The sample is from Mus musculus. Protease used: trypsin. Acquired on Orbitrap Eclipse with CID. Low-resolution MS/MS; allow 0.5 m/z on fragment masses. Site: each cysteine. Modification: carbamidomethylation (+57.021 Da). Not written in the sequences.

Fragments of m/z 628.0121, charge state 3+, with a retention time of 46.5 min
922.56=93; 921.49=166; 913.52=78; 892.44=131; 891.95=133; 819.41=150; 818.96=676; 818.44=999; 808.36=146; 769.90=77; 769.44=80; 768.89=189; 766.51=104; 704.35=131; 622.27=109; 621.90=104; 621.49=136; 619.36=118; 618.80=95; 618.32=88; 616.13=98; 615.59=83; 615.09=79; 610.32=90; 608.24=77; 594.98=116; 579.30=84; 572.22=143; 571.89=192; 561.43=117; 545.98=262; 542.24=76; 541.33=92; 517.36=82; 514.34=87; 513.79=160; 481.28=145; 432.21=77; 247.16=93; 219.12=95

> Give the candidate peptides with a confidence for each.
VFVEHIHVLENSLAFK [99%]

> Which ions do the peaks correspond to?
m/z 219.12: a2
m/z 247.16: b2
m/z 432.21: b7^2
m/z 481.28: b8^2
m/z 579.30: y10^2 or b15^3
m/z 704.35: y12^2
m/z 768.89: y13^2
m/z 808.36: y7
m/z 818.44: y14^2
m/z 891.95: y15^2
m/z 921.49: y8
m/z 922.56: y8+i

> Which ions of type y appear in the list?
y7, y8, y12, y13, y14 and y15.